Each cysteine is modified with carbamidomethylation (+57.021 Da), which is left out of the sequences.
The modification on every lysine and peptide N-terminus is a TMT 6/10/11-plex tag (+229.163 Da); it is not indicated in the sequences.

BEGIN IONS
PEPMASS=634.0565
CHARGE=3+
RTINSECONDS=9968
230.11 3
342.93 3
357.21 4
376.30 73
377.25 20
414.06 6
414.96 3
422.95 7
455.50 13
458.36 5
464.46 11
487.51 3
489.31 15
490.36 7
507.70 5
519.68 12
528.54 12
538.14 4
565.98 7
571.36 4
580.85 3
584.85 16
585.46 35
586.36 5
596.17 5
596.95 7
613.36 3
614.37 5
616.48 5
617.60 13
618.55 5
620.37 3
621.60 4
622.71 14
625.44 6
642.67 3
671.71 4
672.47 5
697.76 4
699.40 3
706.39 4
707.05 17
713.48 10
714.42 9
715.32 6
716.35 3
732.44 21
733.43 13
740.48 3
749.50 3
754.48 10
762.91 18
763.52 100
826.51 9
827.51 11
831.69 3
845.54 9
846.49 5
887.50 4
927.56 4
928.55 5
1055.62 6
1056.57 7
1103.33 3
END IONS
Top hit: VVN(deam)AVLTQIDQIK
Probability: 0.90
Mods: deamidation on N3; Theoretical neutral mass: 1899.1447 Da; Explained intensity: 46%; Bond coverage: 9 of 12; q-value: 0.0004; Protein's organism: Homo sapiens; Precursor neutral mass: 1899.148 Da; Order not fixed by the main ion series: V1-A4
Peak labels:
376.30	y1
732.44	y4
377.25	y1+i
762.91	b12^2
584.85	b9^2
489.31	y2
617.60	y3
455.50	b7-18^2
733.43	y4+i
528.54	b8^2
464.46	b7^2
827.51	y5-18
713.48	b5
826.51	b6
845.54	y5
1055.62	b8
614.37	b4
846.49	y5+i
618.55	y3+i
706.39	b11^2
927.56	b7
487.51	y6^2

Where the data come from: Sample organism: Homo sapiens. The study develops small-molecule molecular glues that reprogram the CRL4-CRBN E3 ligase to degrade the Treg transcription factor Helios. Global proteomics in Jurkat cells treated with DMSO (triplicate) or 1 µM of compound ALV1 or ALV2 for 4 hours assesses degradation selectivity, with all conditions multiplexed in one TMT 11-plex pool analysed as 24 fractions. The sample: run type: fraction series; strain: Jurkat; material: cells; health: T-cell acute lymphoblastic leukemia cell line; time: 4 hours; tmt channels: vehicle (DMSO) x3, ALV1 1 µM, ALV2 1 µM; fraction: 3. Protease: trypsin. Acquisition details: instrument Orbitrap Fusion Lumos, fragmentation CID. Fragment m/z values are accurate only to about 0.5.